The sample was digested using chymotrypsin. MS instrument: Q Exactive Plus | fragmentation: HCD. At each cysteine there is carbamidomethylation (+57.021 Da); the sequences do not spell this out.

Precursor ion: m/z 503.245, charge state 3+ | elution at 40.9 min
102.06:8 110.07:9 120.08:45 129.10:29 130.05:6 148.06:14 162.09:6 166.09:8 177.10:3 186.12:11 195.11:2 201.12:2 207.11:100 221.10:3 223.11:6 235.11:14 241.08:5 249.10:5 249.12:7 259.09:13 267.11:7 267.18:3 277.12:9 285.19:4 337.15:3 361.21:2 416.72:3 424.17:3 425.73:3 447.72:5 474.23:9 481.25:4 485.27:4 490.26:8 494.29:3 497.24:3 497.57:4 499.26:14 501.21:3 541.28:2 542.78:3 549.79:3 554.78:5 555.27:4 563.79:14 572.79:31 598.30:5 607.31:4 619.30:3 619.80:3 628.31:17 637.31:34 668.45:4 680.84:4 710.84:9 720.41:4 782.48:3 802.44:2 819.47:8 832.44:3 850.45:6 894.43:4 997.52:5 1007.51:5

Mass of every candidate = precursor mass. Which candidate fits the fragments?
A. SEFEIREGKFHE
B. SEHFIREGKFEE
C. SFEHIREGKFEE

The peptide is SFEHIREGKFEE (C).

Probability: 99%
Fragment matches: 207.11 is a2; 120.08 is Imm-F; 637.31 is y10++; 572.79 is y9++; 628.31 is y10-H2O++; 148.06 is y1; 563.79 is y9-H2O++; 235.11 is b2; 259.09 is y2-H2O; 110.07 is Imm-H; 474.23 is y11+++; 277.12 is internal FE; 710.84 is y11++; 102.06 is Imm-E; 249.12 is internal FE-CO; 267.11 is internal EH; 130.05 is y1-H2O; 249.10 is internal EH-H2O; 1007.51 is y8; 447.72 is y7++; 497.57 is prec-H2O+++ M+1; 680.84 is b11++; 607.31 is b10-H2O++; 894.43 is y7; 497.24 is prec-H2O+++; 542.78 is b9++; 501.21 is b4; 424.17 is y3
Probable co-eluting peptide: GKVKVGVNGF, charge 2, m/z 502.80; its peaks: 166.09 is y1; 186.12 is b2; 223.11 is y2; 285.19 is b3; 337.15 is y3; 720.41 is y7; 782.48 is b8; 819.47 is y8